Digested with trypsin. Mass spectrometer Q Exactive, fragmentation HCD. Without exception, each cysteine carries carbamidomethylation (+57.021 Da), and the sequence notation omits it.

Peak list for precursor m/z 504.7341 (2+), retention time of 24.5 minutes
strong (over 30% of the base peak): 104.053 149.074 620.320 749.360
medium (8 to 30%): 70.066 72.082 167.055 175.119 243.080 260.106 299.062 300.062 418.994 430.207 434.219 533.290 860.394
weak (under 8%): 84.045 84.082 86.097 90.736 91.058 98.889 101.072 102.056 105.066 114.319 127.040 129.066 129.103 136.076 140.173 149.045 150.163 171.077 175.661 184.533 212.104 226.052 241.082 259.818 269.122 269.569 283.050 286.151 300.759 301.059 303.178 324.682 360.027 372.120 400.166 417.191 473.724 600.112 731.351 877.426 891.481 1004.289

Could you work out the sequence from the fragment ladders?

The precursor is at m/z 504.7341, its charge is 2+, and its neutral mass is 1007.454 Da.

y ladder as read from the C-terminus, with water plus a proton (19.018) as the base:
y1 175.119: +156.101 = R
y2 303.178: +128.059 = Q
y3 434.219: +131.041 = M
y4 533.290: +99.071 = V
y5 620.320: +87.030 = S
y6 749.360: +129.040 = E
y7 877.426: +128.066 = Q
Difference between MH+ and the last y ion: 131.03 = M

We match the spectrum to MQESVMQR, calculated mass 1007.453 Da.

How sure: 0.99
Ions assigned: immonium V 72.082 | immonium E-H2O 84.045 | immonium Q 101.072 | immonium E 102.056 | immonium M 104.053 | y1 175.119 | b2-NH3 243.080 | b2 260.106 | y2-NH3 286.151 | y2 303.178 | b3-NH3 372.120 | y3-NH3 417.191 | y7-H2O++ 430.207 | y3 434.219 | y4 533.290 | y5 620.320 | y6-H2O 731.351 | y6 749.360 | y7-NH3 860.394 | y7 877.426